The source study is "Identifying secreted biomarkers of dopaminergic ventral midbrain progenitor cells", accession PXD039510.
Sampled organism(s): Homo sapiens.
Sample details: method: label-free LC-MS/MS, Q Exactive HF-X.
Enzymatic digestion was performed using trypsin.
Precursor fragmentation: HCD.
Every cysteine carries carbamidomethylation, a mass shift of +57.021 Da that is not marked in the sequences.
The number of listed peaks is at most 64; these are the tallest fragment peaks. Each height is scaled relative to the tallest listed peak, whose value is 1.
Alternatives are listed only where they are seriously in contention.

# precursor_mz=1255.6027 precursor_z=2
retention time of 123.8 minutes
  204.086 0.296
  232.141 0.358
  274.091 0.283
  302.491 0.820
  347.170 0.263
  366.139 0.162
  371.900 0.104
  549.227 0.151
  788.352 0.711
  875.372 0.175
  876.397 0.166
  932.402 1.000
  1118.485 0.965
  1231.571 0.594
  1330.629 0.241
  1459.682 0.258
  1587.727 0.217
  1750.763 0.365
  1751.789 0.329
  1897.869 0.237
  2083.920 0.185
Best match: VGGTLGQFYQEVLWGSPAASDDGR
Confidence in the match: 0.99
Competing matches: none
Mods: none
Mass error: +1.4 ppm
From protein: Inter-alpha-trypsin inhibitor heavy chain H4 (ITIH4, Q14624)
Protein positions: 871-894
Precursor neutral mass: 2509.191 Da
Termini: one end was not made by the enzyme
Fragment matches: 232.141 y(2), 347.170 y(3), 549.227 y(5), 788.352 y(8), 875.372 y(9), 932.402 y(10), 1118.485 y(11), 1231.571 y(12), 1330.629 y(13), 1459.682 y(14), 1587.727 y(15), 1897.869 y(17)